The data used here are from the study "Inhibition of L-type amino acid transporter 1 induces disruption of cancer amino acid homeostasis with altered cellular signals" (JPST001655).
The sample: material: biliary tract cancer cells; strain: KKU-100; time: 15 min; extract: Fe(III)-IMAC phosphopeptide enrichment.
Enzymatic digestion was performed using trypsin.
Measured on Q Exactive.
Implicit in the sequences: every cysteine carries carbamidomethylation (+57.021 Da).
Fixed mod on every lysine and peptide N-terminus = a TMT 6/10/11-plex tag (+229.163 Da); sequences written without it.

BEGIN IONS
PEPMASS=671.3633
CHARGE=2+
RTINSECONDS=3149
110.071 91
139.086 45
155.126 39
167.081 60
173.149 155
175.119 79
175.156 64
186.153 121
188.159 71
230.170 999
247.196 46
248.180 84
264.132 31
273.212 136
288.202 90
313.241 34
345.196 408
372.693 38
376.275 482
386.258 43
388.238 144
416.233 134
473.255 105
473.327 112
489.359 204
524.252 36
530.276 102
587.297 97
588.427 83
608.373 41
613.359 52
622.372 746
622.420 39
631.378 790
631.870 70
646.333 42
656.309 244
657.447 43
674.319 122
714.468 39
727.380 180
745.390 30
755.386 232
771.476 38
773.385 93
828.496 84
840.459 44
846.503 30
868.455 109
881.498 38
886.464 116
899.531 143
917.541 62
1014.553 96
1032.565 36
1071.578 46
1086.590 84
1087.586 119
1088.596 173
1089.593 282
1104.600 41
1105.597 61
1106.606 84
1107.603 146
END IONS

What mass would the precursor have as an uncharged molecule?
Take the m/z, subtract 1.00728, multiply what remains by 2, and you get 1340.712 Da.

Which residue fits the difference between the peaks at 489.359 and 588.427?
The residue mass of valine (V) is 99.068, which matches the gap of 99.068.

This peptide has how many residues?
9 amino acid residues.

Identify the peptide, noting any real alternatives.
DAGGGS[+79.9663]VLK (confident, 99%)

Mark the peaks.
230.170 intact tag
345.196 b1
376.275 y1
388.238 a2
416.233 b2
473.255 b3
489.359 y2
530.276 b4
587.297 b5
588.427 y3
622.372 precursor-H3PO4^2+
657.447 y4-H3PO4
714.468 y5-H3PO4
755.386 b7-H3PO4

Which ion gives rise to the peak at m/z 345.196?
That's b1 at m/z 345.196, in other words the first residue (D), charge 1+.

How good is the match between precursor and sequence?
theoretical_mz=671.3626; error=+1.0 ppm.

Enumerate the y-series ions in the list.
y1, y2 and y3.